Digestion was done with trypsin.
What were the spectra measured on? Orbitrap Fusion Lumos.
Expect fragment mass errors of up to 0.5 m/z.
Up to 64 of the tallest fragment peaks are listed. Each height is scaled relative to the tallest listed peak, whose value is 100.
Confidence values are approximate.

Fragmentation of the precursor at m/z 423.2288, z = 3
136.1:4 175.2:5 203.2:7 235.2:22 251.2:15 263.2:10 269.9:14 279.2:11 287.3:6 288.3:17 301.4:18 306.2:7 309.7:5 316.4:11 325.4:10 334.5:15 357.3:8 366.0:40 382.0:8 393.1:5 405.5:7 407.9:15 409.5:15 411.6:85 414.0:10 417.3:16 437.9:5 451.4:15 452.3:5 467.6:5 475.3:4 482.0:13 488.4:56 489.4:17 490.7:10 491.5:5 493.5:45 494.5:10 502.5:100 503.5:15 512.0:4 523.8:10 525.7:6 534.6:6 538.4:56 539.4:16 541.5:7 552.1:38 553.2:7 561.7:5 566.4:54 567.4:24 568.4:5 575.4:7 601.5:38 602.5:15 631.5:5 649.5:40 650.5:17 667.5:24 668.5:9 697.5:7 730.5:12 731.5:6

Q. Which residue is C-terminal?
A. Arginine, symbol R.

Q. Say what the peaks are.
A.
y1 +R: 175.2
y2 +L: 288.3
y3 +Y: 451.4
y4 +S: 538.4
y4²⁺: 269.9
y5 +E: 667.5
y5²⁺: 334.5
b4: 488.4
b5 +I: 601.5
b5²⁺: 301.4
b6 +E: 730.5
b6²⁺: 366.0
b7²⁺ +S: 409.5
y5-H2O²⁺: 325.4
b8-H2O²⁺: 482.0
Y immonium: 136.1
y3 iso1: 452.3
b4 iso1: 489.4
y4 iso1: 539.4
b5 iso1: 602.5
y5 iso1: 668.5
b6 iso1: 731.5

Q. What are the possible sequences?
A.
* KVEMIESYLR, probability 99%

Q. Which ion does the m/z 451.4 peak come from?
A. m/z 451.4 is assigned as y3, that is, the last 3 residues (YLR), charge 1+.

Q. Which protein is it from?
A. Aconitate hydratase (SELMODRAFT_133937, D8T7Z2), residues 341 to 350; the same sequence is also encoded elsewhere (other genes: 1).